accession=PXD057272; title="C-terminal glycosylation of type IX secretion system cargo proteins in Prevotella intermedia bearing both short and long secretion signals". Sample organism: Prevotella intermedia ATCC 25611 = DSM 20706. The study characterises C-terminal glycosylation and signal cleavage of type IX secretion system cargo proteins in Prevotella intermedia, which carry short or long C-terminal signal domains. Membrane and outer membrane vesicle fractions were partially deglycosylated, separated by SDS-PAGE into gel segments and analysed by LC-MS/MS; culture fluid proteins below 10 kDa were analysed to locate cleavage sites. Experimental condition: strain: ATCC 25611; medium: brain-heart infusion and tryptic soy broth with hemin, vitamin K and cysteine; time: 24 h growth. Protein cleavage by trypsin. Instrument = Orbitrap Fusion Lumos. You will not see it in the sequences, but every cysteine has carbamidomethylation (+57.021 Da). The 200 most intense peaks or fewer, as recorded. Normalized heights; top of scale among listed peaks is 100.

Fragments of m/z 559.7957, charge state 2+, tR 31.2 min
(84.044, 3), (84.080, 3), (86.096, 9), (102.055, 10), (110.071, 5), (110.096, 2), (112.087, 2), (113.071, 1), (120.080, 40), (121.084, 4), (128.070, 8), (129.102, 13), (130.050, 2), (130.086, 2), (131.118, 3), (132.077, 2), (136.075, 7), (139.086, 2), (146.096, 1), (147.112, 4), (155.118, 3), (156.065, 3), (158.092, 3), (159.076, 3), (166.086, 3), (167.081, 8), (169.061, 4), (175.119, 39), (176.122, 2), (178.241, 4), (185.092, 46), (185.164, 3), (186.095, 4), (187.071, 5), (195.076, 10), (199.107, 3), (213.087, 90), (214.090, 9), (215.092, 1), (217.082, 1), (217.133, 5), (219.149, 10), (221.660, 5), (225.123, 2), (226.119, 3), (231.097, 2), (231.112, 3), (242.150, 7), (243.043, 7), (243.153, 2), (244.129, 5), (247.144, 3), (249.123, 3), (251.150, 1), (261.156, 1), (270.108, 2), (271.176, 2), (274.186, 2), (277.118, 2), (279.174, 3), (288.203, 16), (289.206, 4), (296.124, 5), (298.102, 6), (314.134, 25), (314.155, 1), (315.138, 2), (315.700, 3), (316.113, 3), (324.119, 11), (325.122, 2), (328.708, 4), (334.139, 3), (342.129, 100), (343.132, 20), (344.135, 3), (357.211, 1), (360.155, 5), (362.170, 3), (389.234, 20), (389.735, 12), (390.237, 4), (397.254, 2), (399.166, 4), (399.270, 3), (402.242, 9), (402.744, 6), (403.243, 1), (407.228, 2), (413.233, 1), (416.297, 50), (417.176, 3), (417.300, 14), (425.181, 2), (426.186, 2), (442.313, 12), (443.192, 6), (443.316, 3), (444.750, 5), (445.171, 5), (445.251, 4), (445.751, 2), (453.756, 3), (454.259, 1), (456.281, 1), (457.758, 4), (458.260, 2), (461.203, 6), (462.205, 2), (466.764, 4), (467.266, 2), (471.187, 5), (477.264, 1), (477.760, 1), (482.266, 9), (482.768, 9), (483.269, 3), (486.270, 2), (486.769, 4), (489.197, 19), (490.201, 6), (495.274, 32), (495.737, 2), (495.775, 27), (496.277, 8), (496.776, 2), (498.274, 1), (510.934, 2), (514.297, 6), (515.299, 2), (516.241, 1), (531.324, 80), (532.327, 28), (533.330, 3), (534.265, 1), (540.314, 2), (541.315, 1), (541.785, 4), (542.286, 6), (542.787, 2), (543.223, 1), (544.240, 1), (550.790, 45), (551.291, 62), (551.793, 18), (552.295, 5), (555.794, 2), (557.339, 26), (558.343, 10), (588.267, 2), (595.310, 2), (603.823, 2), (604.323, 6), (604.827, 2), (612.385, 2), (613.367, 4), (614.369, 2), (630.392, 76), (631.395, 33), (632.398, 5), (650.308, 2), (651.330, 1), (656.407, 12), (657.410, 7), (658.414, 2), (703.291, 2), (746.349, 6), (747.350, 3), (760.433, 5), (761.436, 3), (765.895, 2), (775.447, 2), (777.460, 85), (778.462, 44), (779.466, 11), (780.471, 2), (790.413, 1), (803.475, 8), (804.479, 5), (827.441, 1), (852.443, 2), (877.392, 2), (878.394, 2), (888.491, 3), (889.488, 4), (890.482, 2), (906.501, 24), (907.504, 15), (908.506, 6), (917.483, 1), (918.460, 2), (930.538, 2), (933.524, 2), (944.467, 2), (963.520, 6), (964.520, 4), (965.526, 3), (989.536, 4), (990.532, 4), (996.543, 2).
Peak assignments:
mz,ion
342.129,b3
213.087,b2
777.460,y6
531.324,y4
630.392,y5
416.297,y3
185.092,a2
550.790,precursor-H2O(2+)
778.462,y6 iso1
120.080,immonium F
175.119,y1
631.395,y5 iso1
532.327,y4 iso1
314.134,a3
906.501,y7
343.132,b3 iso1
389.234,y6(2+)
489.197,b4
288.203,y2
907.504,y7 iso1
417.300,y3 iso1
389.735,y6(2+) iso1
779.466,y6 iso2
324.119,b3-H2O
219.149,int. FV-CO
195.076,b2-H2O
102.055,immonium E
214.090,b2 iso1
482.266,y8(2+)
86.096,immonium L/I
482.768,y8(2+) iso1
128.070,a1
490.201,b4 iso1
514.297,y4-NH3
461.203,a4
963.520,y8
908.506,y7 iso2
471.187,b4-H2O
187.071,int. GE
632.398,y5 iso2
244.129,int. DK
444.750,y7-H2O(2+)
760.433,y6-NH3
186.095,a2 iso1
613.367,y5-NH3
964.520,y8 iso1
445.251,y7-H2O(2+) iso1
889.488,y7-H2O iso1
289.206,y2 iso1
390.237,y6(2+) iso2
169.061,int. GE-H2O
121.084,immonium F iso1
362.170,int. FVD
888.491,y7-H2O
84.080,immonium K-NH3
533.330,y4 iso2
334.139,int. GEF
315.700,y5(2+)
453.756,y7(2+)
247.144,int. FV
483.269,y8(2+) iso2
156.065,b1
249.123,int. EF-CO
159.076,int. GE-CO
84.044,immonium E-H2O
399.270,y3-NH3
158.092,y1-NH3
761.436,y6-NH3 iso1
965.526,y8 iso2
344.135,b3 iso2
462.205,a4 iso1
176.122,y1 iso1
315.138,a3 iso1
944.467,b8
112.087,immonium R-NH3
271.176,y2-NH3
588.267,b5
612.385,y5-H2O
445.751,y7-H2O(2+) iso2
277.118,int. EF
614.369,y5-NH3 iso1
703.291,b6
325.122,b3-H2O iso1
515.299,y4-NH3 iso1
780.471,y6 iso3
454.259,y7(2+) iso1
215.092,b2 iso2
357.211,int. DKI
456.281,int. VDKI
Leading candidate: [Delta:H(2)C(2)]-EGEFVDKIR
Match probability: 90%
Other possibilities: -
PTMs: an acetaldehyde adduct on the N-terminus
Intensity explained: 70%
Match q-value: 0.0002
Protein: Imidazolonepropionase (hutI, A0A2D3L8A2)
Location: 89-97
Species: Prevotella intermedia
Neutral mass: 1117.577 Da